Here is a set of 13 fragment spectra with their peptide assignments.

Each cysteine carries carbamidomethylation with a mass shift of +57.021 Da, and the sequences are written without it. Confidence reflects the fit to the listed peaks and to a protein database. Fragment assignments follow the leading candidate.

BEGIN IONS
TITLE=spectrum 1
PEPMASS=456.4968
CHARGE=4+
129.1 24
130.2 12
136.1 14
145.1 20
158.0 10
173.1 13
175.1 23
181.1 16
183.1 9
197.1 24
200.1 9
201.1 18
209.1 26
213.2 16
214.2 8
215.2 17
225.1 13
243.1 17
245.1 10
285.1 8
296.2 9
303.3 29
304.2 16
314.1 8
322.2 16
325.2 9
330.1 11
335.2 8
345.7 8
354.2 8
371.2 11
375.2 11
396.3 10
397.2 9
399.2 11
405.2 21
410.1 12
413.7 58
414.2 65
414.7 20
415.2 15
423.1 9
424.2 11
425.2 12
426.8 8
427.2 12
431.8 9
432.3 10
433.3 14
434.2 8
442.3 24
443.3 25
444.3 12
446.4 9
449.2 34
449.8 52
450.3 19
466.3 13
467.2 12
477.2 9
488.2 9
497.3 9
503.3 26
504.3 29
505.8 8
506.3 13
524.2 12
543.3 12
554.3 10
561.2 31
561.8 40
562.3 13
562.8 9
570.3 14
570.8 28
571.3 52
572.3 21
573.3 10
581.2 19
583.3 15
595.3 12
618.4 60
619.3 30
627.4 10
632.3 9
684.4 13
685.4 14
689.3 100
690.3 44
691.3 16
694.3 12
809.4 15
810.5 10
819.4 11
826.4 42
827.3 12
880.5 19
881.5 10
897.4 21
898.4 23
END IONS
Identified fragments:
* 175.1 = y1 +R
* 303.3 = y2 +K
* 432.3 = y3 +E
* 503.3 = y4 +A
* 618.4 = y5 +D
* 689.3 = y6 +A
* 826.4 = y7 +H
* 413.7 = y7^2+
* 897.4 = y8 +A
* 449.2 = y8^2+
* 505.8 = y9^2+ +I
* 570.3 = y10^2+ +E
* 371.2 = b3 +KIE
* 442.3 = b4 +A
* 571.3 = b5 +E
* 684.4 = b6 +I
* 285.1 = y2-H2O
* 809.4 = y7-NH3
* 225.1 = b2-NH3
* 354.2 = b3-NH3
* 424.2 = b4-H2O
* 425.2 = b4-NH3
* 554.3 = b5-NH3
* 572.3 = b5 isotope
* 619.3 = y5 isotope
* 690.3 = y6 isotope
* 827.3 = y7 isotope
ID: KIEAEIEIAHADAEKR (0.99)
Explained intensity: 39%
Bond coverage: 13 of 15
Taxon: Trichodesmium erythraeum

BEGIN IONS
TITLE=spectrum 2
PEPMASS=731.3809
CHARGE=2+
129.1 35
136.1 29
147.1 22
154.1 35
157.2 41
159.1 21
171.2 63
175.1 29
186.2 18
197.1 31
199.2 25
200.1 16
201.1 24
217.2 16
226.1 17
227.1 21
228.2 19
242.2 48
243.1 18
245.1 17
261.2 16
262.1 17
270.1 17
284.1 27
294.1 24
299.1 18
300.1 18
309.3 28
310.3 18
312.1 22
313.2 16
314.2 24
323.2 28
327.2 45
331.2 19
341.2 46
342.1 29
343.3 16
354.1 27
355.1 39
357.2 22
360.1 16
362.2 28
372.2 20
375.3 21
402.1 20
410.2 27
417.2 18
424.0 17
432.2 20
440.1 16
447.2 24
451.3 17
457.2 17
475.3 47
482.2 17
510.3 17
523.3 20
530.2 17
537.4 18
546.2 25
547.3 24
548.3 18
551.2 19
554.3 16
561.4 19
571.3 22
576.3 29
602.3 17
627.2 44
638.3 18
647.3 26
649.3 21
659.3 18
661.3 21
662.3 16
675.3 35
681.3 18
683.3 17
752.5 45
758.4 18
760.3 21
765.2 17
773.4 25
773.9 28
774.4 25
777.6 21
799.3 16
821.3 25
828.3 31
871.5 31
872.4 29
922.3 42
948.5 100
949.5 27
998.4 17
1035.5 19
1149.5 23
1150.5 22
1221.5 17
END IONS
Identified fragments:
* 147.1 = y1 +K
* 362.2 = y3 +NT
* 475.3 = y4 +L
* 661.3 = y5 +W
* 821.3 = y6 +C
* 922.3 = y7 +T
* 1035.5 = y8 +L
* 1149.5 = y9 +N
* 242.2 = b3 +GAI
* 313.2 = b4 +A
* 457.2 = y4-H2O
* 410.2 = b5-NH3
* 523.3 = b6-NH3
* 129.1 = b2 or y1-H2O
* 159.1 = imm. W
ID: GAIANLTCWLNTK (0.90)
Explained intensity: 17%
Bond coverage: 9 of 12
Taxon: Trichodesmium erythraeum

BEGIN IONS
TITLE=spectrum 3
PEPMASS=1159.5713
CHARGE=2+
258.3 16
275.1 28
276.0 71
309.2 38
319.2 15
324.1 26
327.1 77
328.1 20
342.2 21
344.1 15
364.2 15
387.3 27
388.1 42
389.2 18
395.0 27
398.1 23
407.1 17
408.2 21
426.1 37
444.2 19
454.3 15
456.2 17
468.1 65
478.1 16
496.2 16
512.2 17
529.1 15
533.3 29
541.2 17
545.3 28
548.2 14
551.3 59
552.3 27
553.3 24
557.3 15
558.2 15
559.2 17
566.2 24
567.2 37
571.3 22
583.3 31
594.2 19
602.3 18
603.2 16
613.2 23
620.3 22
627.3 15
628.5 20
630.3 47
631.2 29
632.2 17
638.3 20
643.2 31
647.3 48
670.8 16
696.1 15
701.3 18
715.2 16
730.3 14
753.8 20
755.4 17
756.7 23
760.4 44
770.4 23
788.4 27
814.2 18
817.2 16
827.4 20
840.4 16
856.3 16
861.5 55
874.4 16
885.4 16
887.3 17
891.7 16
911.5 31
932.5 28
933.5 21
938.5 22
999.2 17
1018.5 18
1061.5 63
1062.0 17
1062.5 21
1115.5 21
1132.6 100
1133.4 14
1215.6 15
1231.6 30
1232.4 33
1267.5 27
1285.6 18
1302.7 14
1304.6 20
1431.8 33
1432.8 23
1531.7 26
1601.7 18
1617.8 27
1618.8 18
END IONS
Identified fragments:
* 533.3 = y4
* 647.3 = y5 +N
* 760.4 = y6 +I
* 861.5 = y7 +T
* 932.5 = y8 +A
* 1061.5 = y9 +E
* 1132.6 = y10 +A
* 567.2 = y10^2+
* 1231.6 = y11 +V
* 1302.7 = y12 +A
* 1431.8 = y13 +E
* 1617.8 = y15 +SV
* 276.0 = b2 +DC
* 602.3 = b5 +PTQ
* 701.3 = b6 +V
* 788.4 = b7 +S
* 887.3 = b8 +V
* 630.3 = y5-NH3
* 1285.6 = y12-NH3
* 456.2 = b4-H2O
* 933.5 = y8 isotope
* 1432.8 = y13 isotope
* 1618.8 = y15 isotope
ID: DCPTQVSVEAVAEATINCLLK (0.99)
Explained intensity: 32%
Bond coverage: 14 of 20
Taxon: Trichodesmium erythraeum

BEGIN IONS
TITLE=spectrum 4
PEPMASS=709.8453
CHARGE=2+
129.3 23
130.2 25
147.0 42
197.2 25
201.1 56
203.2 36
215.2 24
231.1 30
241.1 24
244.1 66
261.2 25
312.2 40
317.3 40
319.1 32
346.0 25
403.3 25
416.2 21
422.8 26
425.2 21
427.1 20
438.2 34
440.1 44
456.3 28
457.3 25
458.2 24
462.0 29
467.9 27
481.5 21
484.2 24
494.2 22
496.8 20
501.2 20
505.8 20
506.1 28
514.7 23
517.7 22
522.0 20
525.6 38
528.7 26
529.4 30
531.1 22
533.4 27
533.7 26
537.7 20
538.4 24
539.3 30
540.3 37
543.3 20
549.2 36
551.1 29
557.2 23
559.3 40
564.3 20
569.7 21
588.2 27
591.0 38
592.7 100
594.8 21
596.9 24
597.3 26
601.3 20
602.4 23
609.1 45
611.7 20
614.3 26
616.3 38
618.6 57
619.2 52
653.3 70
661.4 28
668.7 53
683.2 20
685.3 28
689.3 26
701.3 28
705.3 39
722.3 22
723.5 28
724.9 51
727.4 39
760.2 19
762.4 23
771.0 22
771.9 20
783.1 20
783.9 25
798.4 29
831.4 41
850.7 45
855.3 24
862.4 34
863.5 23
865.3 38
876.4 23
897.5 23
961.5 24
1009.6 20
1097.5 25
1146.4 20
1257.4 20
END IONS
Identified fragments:
* 147.0 = y1 +K
* 244.1 = y2 +P
* 549.2 = y5 +M(+15.99)SA
* 862.4 = y8 +AIE
* 961.5 = y9 +V
* 557.2 = b5
* 241.1 = b2-NH3
* 440.1 = b4-H2O
* 539.3 = b5-H2O
* 863.5 = y8 isotope
ID: QEAEVAIEM(+15.99)SAPK (0.90)
Explained intensity: 12%
Bond coverage: 5 of 12
Taxon: Trichodesmium erythraeum

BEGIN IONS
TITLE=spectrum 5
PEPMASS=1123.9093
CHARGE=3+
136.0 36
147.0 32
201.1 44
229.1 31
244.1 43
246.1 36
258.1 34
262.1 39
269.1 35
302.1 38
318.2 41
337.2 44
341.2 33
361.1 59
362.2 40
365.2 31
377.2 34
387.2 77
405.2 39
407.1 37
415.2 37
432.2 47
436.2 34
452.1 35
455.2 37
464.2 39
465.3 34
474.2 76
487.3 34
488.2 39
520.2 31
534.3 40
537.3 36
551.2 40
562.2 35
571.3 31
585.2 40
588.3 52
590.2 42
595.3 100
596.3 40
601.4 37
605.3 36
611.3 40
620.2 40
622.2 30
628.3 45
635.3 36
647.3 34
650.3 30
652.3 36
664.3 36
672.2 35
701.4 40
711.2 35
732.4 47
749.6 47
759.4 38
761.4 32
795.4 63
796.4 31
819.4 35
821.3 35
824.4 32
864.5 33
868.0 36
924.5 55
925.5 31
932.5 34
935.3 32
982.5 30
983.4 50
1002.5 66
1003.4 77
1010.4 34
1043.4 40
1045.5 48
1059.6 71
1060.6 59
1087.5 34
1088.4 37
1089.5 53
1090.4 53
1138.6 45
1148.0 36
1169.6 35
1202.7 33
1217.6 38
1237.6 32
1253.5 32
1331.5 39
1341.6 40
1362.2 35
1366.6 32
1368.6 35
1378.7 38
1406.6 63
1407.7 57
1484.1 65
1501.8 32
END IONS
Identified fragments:
* 147.0 = y1 +K
* 246.1 = y2 +V
* 361.1 = y3 +D
* 432.2 = y4 +A
* 595.3 = y5 +Y
* 795.4 = y7 +SL
* 924.5 = y8 +E
* 1087.5 = y9 +Y
* 318.2 = b3 +FGI
* 405.2 = b4 +S
* 819.4 = b8
* 1138.6 = b10 +YR
* 1406.6 = b13 +PGN
* 982.5 = b9 or y18^2+
* 136.0 = imm. Y
* 596.3 = y5 isotope
* 796.4 = y7 isotope
* 925.5 = y8 isotope
* 1407.7 = b13 isotope
ID: FGISPFGIYRPGNPPGIVGLDQYESLYADVK (0.99)
Explained intensity: 21%
Bond coverage: 13 of 30
Taxon: Trichodesmium erythraeum

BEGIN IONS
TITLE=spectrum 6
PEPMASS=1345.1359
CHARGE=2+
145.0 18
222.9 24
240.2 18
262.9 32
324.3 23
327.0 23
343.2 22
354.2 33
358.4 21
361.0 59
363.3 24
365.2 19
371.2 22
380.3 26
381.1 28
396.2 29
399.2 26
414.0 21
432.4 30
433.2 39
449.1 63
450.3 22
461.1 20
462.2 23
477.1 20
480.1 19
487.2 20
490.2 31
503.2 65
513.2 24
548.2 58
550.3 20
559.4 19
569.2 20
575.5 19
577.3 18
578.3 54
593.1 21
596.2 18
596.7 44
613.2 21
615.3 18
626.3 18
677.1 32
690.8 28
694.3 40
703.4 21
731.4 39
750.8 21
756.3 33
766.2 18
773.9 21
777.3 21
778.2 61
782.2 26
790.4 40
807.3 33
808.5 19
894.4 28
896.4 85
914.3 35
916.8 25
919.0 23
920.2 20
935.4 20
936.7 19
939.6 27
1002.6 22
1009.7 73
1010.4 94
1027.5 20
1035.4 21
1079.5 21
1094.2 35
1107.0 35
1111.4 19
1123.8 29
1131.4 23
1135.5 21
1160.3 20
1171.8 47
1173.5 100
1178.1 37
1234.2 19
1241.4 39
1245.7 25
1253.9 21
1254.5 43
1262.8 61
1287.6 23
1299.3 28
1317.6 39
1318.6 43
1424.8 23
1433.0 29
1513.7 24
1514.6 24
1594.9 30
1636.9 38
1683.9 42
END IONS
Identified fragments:
* 503.2 = y5
* 731.4 = y7 +ID
* 1317.6 = y13
* 756.3 = y15^2+ +PP
* 1683.9 = y17 +GD
* 694.3 = b6
* 807.3 = b7 +L
* 578.3 = b5-NH3
* 790.4 = b7-NH3
* 935.4 = y9 or b8
* 808.5 = b7 isotope
ID: SEQSYVLQAGDPPGPEVGFIDPDSGK (0.90)
Explained intensity: 14%
Bond coverage: 7 of 25
Taxon: Trichodesmium erythraeum

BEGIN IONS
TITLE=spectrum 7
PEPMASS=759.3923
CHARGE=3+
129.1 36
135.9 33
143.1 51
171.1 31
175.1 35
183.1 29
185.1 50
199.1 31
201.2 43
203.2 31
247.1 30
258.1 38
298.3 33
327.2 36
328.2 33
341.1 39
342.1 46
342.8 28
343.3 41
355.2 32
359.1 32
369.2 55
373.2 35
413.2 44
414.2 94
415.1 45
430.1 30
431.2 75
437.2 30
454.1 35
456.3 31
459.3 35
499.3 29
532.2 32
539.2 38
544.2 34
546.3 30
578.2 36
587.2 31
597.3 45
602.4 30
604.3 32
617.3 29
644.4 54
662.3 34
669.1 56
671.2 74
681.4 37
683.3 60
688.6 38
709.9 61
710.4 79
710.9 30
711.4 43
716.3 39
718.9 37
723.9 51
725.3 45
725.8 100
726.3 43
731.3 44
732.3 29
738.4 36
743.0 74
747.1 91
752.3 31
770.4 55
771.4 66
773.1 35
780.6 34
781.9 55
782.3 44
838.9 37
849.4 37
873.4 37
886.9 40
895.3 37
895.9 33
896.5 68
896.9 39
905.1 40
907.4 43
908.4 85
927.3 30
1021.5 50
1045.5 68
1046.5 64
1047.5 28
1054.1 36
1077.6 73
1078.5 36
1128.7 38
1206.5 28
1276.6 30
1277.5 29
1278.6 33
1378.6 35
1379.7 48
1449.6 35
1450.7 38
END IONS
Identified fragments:
* 175.1 = y1 +R
* 546.3 = y5
* 683.3 = y6 +H
* 770.4 = y7 +S
* 907.4 = y8 +H
* 1077.6 = y10 +GL
* 1206.5 = y11 +E
* 604.3 = y11^2+
* 1378.6 = y13 +TA
* 1449.6 = y14 +A
* 725.8 = y14^2+
* 781.9 = y15^2+ +L
* 838.9 = y16^2+ +L
* 896.5 = y17^2+ +D
* 171.1 = b2 +VA
* 258.1 = b3 +S
* 373.2 = b4 +D
* 143.1 = a2
* 1078.5 = y10 isotope
* 1450.7 = y14 isotope
ID: VASDIDLLATAEGLHSHANSVR (0.99)
Explained intensity: 21%
Bond coverage: 15 of 21
Taxon: Trichodesmium erythraeum

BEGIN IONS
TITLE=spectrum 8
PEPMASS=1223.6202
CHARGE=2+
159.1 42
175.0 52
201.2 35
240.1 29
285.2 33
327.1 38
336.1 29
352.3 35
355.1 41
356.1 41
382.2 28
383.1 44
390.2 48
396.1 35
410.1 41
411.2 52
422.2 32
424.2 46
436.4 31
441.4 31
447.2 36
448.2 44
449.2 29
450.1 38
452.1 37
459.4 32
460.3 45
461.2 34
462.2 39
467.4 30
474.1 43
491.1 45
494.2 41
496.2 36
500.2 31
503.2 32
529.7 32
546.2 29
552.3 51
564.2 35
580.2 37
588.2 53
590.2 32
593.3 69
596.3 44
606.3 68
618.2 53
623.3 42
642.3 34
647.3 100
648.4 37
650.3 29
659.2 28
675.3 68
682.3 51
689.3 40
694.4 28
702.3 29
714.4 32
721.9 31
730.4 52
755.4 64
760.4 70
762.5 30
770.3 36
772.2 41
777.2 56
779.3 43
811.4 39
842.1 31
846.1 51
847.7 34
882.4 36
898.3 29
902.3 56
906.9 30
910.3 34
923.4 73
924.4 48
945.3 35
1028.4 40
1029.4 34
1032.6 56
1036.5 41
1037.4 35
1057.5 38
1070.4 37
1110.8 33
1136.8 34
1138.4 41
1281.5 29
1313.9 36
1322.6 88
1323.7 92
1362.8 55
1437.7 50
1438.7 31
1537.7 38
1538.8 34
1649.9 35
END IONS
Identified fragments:
* 175.0 = y1 +R
* 590.2 = y4 +TWQ
* 647.3 = y5 +G
* 760.4 = y6 +I
* 923.4 = y7 +Y
* 1036.5 = y8 +I
* 1322.6 = y11 +GQT
* 1437.7 = y12 +D
* 1649.9 = y14 +LV
* 910.3 = b9
* 285.2 = y2-H2O
* 650.3 = b7-H2O
* 779.3 = b8-H2O
* 1281.5 = a13
* 159.1 = imm. W
* 648.4 = y5 isotope
* 924.4 = y7 isotope
* 1438.7 = y12 isotope
ID: AQNGPSIELVDGQTIYIGTWQR (0.90)
Explained intensity: 21%
Bond coverage: 10 of 21
Taxon: Trichodesmium erythraeum

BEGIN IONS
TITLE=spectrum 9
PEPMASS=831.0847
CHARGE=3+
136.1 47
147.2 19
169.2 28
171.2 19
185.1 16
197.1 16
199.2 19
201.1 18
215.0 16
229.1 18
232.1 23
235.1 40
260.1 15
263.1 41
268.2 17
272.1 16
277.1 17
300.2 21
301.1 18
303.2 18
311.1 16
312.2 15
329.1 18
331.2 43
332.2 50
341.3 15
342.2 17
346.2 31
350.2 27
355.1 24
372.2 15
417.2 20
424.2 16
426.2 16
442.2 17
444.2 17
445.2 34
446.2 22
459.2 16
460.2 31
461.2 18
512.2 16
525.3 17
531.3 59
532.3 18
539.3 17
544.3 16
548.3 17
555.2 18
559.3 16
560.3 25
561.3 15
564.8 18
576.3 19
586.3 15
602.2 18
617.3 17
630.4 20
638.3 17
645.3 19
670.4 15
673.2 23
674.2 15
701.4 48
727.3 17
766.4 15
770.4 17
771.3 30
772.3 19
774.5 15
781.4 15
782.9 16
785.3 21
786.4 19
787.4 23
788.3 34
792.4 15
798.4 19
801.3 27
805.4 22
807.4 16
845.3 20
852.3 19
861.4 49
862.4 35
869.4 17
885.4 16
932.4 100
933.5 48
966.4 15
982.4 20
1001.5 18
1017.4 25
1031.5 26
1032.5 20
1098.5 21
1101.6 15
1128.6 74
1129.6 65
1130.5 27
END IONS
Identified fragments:
* 147.2 = y1 +K
* 260.1 = y2 +I
* 331.2 = y3 +A
* 460.2 = y4 +E
* 531.3 = y5 +A
* 630.4 = y6 +V
* 701.4 = y7 +A
* 861.4 = y8 +C
* 932.4 = y9 +A
* 1031.5 = y10 +V
* 1128.6 = y11 +P
* 263.1 = b2 +VY
* 350.2 = b3 +S
* 576.3 = b5 +LI
* 805.4 = b8 +DGG
* 442.2 = y4-H2O
* 332.2 = b3-H2O
* 445.2 = b4-H2O
* 787.4 = b8-H2O
* 771.3 = b15-H2O^2+
* 235.1 = a2
* 548.3 = a5
* 136.1 = imm. Y
* 532.3 = y5 isotope
* 862.4 = y8 isotope
* 933.5 = y9 isotope
* 1032.5 = y10 isotope
* 1129.6 = y11 isotope
ID: VYSLIDGGVCANNPVACAVAEAIK (0.99)
Explained intensity: 44%
Bond coverage: 15 of 23
Taxon: Trichodesmium erythraeum

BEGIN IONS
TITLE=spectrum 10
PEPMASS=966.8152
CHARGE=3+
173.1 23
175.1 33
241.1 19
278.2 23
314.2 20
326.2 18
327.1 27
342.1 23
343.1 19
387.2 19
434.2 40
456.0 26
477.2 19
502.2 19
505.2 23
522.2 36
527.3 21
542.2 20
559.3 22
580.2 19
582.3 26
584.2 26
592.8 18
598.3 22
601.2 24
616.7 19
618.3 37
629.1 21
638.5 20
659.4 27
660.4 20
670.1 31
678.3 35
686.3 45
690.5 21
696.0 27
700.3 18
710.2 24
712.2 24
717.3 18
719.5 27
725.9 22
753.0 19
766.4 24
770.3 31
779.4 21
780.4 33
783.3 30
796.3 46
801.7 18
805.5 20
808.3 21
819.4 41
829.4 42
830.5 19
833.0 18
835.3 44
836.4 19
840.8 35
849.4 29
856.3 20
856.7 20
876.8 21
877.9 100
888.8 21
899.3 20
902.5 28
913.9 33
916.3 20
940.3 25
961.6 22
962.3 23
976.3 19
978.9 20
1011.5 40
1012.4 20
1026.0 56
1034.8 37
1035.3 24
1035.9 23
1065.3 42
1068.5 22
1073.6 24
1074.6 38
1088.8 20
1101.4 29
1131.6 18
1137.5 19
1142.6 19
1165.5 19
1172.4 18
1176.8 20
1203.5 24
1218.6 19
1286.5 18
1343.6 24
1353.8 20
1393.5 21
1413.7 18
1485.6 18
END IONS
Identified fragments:
* 278.2 = y2 +MK
* 434.2 = y4 +VG
* 618.3 = y6 +AI
* 717.3 = y7 +V
* 1073.6 = y11
* 801.7 = y16^2+
* 1343.6 = y25^2+
* 342.1 = b3 +LVE
* 796.3 = b7
* 770.3 = b13^2+
* 849.4 = b15^2+ +SA
* 913.9 = b16^2+ +Q
* 1034.8 = b19^2+ +AGD
* 1176.8 = b22^2+ +IVA
* 700.3 = y7-NH3
* 1026.0 = b19-H2O^2+
* 314.2 = a3
* 1393.5 = y26^2+ or b12-NH3
ID: LVEMHADSREEIESAQAGDIVAIVGMK (0.99)
Explained intensity: 20%
Bond coverage: 13 of 26
Taxon: Trichodesmium erythraeum

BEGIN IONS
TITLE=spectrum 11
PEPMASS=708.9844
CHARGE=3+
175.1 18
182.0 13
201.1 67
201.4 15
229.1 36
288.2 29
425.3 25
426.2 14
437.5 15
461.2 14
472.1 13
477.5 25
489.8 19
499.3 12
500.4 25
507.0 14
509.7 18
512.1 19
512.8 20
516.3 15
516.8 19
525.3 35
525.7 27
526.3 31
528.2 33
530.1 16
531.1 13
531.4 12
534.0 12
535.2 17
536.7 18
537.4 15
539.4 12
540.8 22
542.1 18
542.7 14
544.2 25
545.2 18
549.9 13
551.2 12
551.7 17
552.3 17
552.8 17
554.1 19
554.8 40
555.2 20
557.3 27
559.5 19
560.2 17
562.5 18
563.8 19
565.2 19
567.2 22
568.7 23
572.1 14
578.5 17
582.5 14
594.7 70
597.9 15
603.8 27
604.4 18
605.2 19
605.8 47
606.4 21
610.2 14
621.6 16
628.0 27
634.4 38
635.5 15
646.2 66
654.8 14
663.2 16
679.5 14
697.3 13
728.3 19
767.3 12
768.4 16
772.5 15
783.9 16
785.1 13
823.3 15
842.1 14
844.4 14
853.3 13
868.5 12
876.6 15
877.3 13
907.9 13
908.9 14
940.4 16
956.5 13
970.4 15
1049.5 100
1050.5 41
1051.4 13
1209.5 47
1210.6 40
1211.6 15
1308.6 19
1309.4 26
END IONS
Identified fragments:
* 175.1 = y1 +R
* 288.2 = y2 +I
* 425.3 = y3 +H
* 663.2 = y5 +TH
* 823.3 = y6 +C
* 1049.5 = y8 +PE
* 525.3 = y8^2+
* 1209.5 = y9 +C
* 605.2 = y9^2+
* 1308.6 = y10 +V
* 654.8 = y10^2+
* 728.3 = y11^2+ +M(+15.99)
* 229.1 = b2 +DL
* 201.1 = a2
* 1050.5 = y8 isotope
* 1210.6 = y9 isotope
ID: DLQANQM(+15.99)VCPECTHHIR (0.99)
Explained intensity: 25%
Bond coverage: 10 of 16
Taxon: Trichodesmium erythraeum

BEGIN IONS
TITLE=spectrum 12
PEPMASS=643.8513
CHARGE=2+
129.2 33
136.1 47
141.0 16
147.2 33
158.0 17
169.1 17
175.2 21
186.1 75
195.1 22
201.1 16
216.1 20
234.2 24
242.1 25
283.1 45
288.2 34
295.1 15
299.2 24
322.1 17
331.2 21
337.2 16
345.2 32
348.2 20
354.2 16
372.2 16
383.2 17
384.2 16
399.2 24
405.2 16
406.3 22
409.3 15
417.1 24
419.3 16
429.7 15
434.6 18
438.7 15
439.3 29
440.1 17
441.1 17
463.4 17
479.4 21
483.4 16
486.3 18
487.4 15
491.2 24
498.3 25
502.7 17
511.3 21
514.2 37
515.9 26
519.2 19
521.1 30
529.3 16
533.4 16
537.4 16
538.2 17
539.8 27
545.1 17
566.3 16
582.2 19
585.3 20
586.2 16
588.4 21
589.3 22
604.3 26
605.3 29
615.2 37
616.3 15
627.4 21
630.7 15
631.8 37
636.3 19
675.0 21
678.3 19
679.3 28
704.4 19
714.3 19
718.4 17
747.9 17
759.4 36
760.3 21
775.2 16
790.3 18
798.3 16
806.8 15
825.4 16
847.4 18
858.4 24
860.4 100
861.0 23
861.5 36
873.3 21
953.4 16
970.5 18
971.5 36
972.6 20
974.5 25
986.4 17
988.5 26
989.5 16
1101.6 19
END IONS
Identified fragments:
* 147.2 = y1 +K
* 345.2 = y3 +VV
* 759.4 = y7
* 860.4 = y8 +T
* 988.5 = y9 +Q
* 1101.6 = y10 +L
* 186.1 = b2 +AN
* 299.2 = b3 +L
* 585.3 = b6 +QTG
* 714.3 = b7 +E
* 129.2 = y1-H2O
* 970.5 = y9-H2O
* 169.1 = b2-NH3
* 409.3 = b4-H2O
* 825.4 = b8-H2O
* 399.2 = a4
* 760.3 = y7 isotope
* 989.5 = y9 isotope
ID: ANLQTGEEVVVK (0.99)
Explained intensity: 24%
Bond coverage: 8 of 11
Taxon: Trichodesmium erythraeum

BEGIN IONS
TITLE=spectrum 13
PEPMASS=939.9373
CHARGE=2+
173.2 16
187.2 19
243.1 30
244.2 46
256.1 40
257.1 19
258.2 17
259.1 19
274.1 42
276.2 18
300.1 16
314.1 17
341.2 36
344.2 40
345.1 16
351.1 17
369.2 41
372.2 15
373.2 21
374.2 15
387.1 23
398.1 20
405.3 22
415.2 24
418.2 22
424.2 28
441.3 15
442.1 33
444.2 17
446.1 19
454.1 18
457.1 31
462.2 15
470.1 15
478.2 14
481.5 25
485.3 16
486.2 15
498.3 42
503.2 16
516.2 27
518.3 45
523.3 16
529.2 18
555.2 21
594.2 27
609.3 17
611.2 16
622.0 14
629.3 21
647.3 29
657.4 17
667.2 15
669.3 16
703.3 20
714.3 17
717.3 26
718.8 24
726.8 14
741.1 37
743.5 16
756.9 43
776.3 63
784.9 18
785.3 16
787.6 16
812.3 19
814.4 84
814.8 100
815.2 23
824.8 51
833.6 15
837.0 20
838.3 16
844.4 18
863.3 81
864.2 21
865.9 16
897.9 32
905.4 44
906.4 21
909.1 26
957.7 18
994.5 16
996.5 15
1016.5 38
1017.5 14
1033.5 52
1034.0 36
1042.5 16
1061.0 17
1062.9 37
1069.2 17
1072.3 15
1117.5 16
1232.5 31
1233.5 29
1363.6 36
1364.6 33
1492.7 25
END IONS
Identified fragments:
* 276.2 = y2 +EK
* 405.3 = y3 +E
* 518.3 = y4 +L
* 776.3 = y6 +EE
* 905.4 = y7 +E
* 1033.5 = y8 +Q
* 1232.5 = y10 +AQ
* 1363.6 = y11 +M
* 1492.7 = y12 +E
* 173.2 = b2 +TA
* 274.1 = b3 +T
* 516.2 = b5 +LE
* 259.1 = y2-NH3
* 256.1 = b3-H2O
* 369.2 = b4-H2O
* 498.3 = b5-H2O
* 387.1 = b4 or y3-H2O
* 629.3 = b6-H2O or y5-H2O
* 647.3 = y5 or b6
* 906.4 = y7 isotope
* 1233.5 = y10 isotope
* 1364.6 = y11 isotope
ID: TATLEMAQQEEELEEK (0.99)
Explained intensity: 28%
Bond coverage: 11 of 15
Taxon: Trichodesmium erythraeum

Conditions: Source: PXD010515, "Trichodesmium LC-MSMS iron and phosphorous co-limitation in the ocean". The biological material was derived from Trichodesmium erythraeum IMS101. Recorded for this sample: strain: IMS101. The digest was prepared with trypsin. Source instrument: Orbitrap Fusion. Fragments were measured at unit resolution, so match them within 0.5 m/z.